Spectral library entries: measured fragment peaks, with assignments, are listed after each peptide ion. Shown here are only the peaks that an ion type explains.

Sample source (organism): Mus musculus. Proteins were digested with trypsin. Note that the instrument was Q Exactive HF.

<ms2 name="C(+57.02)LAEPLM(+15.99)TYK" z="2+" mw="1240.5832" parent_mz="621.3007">
<moz>129.102 133.043 136.076 147.112 246.127 274.122 345.158 358.179 411.225 558.258 612.287 704.397 768.397 833.440 897.439 904.479 968.474 1081.565</moz>
<I>4 13 10 5 100 26 21 4 3 4 3 18 38 4 3 19 28 3</I>
<ion>"y1-18" "a1" "Imm-Y" "y1" "a2" "b2" "b3" "internal PLM(+15.99)" "y3" "y4" "p-18^2" "y6-64" "y6" "y7-64" "y7" "y8-64" "y8" "y9"</ion>
</ms2>
ID confidence: 0.99